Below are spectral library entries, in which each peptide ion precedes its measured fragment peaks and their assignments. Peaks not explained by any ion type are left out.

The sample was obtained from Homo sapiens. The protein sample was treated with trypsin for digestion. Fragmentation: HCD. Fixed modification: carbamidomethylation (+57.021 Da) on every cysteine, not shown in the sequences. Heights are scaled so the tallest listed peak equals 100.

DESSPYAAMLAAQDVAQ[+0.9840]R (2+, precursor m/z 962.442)
mz:175.119 ab:10 [y1]
mz:245.076 ab:24 [b2]
mz:314.098 ab:15 [b3-H2O]
mz:332.159 ab:14 [int(PYA)]
mz:375.197 ab:17 [y3]
mz:474.265 ab:23 [y4]
mz:717.348 ab:29 [y6]
mz:788.390 ab:91 [y7]
mz:859.431 ab:96 [y8]
mz:972.504 ab:80 [y9]
mz:1103.548 ab:68 [y10]
mz:1174.585 ab:100 [y11]
mz:1245.618 ab:23 [y12]
Conf.: confident, 99%

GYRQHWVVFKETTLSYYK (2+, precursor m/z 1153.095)
mz:110.072 ab:7 [Imm-H]
mz:129.103 ab:29 [y1-H2O]
mz:130.087 ab:14 [y1-NH3]
mz:136.076 ab:37 [Imm-Y]
mz:147.113 ab:17 [y1]
mz:159.093 ab:14 [Imm-W]
mz:223.108 ab:15 [int(SY-CO)]
mz:251.104 ab:11 [int(SY)]
mz:292.167 ab:11 [y2-H2O]
mz:310.177 ab:41 [y2]
mz:377.195 ab:36 [b3]
mz:473.241 ab:27 [y3]
mz:505.252 ab:20 [b4]
mz:560.274 ab:59 [y4]
mz:614.318 ab:21 [a5]
mz:625.289 ab:10 [b5-NH3]
mz:642.314 ab:58 [b5]
mz:673.357 ab:23 [y5]
mz:706.869 ab:7 [b11-H2O²⁺]
mz:707.369 ab:9 [b11-NH3²⁺]
mz:774.406 ab:15 [y6]
mz:800.398 ab:31 [a6]
mz:811.369 ab:11 [b6-NH3]
mz:828.392 ab:54 [b6]
mz:873.466 ab:10 [b14²⁺]
mz:875.454 ab:23 [y7]
mz:899.468 ab:56 [a7]
mz:908.476 ab:8 [b15-NH3²⁺]
mz:910.439 ab:18 [b7-NH3]
mz:916.970 ab:11 [b15²⁺]
mz:927.463 ab:89 [b7]
mz:986.492 ab:9 [y8-H2O]
mz:989.505 ab:8 [b16-H2O²⁺]
mz:990.007 ab:14 [b16-NH3²⁺]
mz:998.532 ab:55 [a8]
mz:1004.500 ab:19 [y8]
mz:1009.505 ab:10 [b8-NH3]
mz:1026.531 ab:100 [b8]
mz:1080.048 ab:15 [b17²⁺]
mz:1080.548 ab:24 [b17²⁺ isotope]
mz:1132.598 ab:15 [y9]
mz:1144.099 ab:19 [precursor-H2O²⁺]
mz:1144.591 ab:40 [precursor-NH3²⁺]
mz:1173.603 ab:53 [b9]
mz:1279.659 ab:15 [y10]
mz:1301.698 ab:34 [b10]
mz:1378.740 ab:10 [y11]
mz:1430.755 ab:18 [b11]
Conf.: confident, 99%

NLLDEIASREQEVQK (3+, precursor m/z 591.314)
mz:101.071 ab:8 [Imm-Q]
mz:102.055 ab:3 [Imm-E]
mz:129.103 ab:19 [y1-H2O]
mz:130.086 ab:11 [y1-NH3]
mz:147.113 ab:19 [y1]
mz:200.140 ab:100 [a2]
mz:201.124 ab:21 [int(LD-CO)]
mz:228.135 ab:30 [b2]
mz:229.119 ab:13 [int(LD)]
mz:245.077 ab:8 [int(DE)]
mz:257.161 ab:9 [y2-H2O]
mz:258.145 ab:16 [y2-NH3]
mz:275.172 ab:8 [y2]
mz:341.219 ab:8 [b3]
mz:358.161 ab:12 [int(LDE)]
mz:374.241 ab:7 [y3]
mz:537.782 ab:17 [y9²⁺]
mz:594.324 ab:15 [y10²⁺]
mz:658.845 ab:24 [y11²⁺]
mz:707.352 ab:5 [y12-H2O²⁺]
mz:716.358 ab:58 [y12²⁺]
mz:764.392 ab:6 [y13-NH3²⁺]
mz:772.899 ab:86 [y13²⁺]
mz:829.439 ab:6 [y14²⁺]
mz:1003.516 ab:5 [y8]
mz:1074.556 ab:14 [y9]
mz:1398.689 ab:7 [b12]
Conf.: confident, 99%